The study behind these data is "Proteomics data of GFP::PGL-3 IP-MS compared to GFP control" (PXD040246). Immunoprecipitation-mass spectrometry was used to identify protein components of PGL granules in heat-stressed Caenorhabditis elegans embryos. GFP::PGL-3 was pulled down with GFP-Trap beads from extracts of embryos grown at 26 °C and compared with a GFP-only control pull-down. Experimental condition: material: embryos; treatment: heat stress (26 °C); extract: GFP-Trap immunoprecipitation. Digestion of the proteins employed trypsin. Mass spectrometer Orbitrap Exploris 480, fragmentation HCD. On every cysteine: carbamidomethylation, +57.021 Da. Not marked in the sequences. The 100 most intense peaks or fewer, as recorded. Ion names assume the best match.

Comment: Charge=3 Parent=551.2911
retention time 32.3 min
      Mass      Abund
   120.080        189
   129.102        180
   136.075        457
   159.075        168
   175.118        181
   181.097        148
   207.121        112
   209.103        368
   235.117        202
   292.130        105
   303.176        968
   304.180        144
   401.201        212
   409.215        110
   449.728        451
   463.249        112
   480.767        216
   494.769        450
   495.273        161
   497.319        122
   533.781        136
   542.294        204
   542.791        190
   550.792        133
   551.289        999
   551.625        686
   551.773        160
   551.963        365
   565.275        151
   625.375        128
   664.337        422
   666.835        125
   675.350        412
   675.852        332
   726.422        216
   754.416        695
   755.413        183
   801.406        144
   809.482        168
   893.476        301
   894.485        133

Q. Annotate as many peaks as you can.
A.
175.118: y1 +R
303.176: y2 +Q
565.275: y4 +FD
664.337: y5 +V
801.406: y6 +H
401.201: y6^2
449.728: y7^2 +P
497.319: b4
625.375: b5 +Q
754.416: b6 +E
494.769: b8^2 +PH
675.350: b11^2 +VFD
666.835: b11-NH3^2
726.422: a6
551.289: prec^3
207.121: internal PH-CO
235.117: internal PH
120.080: Imm-F
304.180: y2 13C
495.273: b8^2 13C
551.625: prec^3 13C
551.963: prec^3 13C2
675.852: b11^2 13C
755.413: b6 13C

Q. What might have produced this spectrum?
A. RLNLQEPHVFDQR
Match probability: 0.99
Alternative assignments: n/a

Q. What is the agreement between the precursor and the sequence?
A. The error is -4.6 ppm, given a calculated m/z of 551.2936.